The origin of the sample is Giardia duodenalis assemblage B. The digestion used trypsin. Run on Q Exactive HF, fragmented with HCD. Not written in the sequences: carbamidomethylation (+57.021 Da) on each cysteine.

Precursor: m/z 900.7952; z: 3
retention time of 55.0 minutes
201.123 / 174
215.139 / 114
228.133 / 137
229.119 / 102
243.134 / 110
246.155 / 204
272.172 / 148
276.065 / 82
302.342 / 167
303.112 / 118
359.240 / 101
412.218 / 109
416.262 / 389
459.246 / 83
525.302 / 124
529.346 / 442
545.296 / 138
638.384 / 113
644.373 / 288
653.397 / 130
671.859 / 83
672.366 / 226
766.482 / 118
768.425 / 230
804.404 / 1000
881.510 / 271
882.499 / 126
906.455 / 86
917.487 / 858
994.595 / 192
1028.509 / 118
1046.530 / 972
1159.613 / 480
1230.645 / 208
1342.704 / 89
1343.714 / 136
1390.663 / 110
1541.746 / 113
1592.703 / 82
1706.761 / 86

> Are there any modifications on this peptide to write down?
No reportable modification.

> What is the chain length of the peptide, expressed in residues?
Residues: 24.

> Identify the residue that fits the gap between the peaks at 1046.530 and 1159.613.
The observed gap, 113.083, agrees with the residue mass of leucine or isoleucine (L/I), 113.084.

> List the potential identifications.
DLKPSNLLLNSDCALEICDLGLAR
Confidence: 0.99

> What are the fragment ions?
246.155 (y2 +AR); 359.240 (y3 +L); 416.262 (y4 +G); 529.346 (y5 +L); 644.373 (y6 +D); 804.404 (y7 +C); 917.487 (y8 +I); 459.246 (y8²⁺); 1046.530 (y9 +E); 1159.613 (y10 +L); 1230.645 (y11 +A); 229.119 (b2 +DL); 768.425 (b7); 881.510 (b8 +L); 994.595 (b9 +L); 201.123 (a2); 215.139 (int. LE-CO); 228.133 (int. NL); 243.134 (int. LE); 276.065 (int. DC); 412.218 (int. PSNL); 525.302 (int. PSNLL); 638.384 (int. PSNLLL)

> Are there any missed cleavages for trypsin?
It has none.

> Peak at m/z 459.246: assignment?
Identity of m/z 459.246: y8²⁺ - the last 8 residues (ICDLGLAR), charge 2+.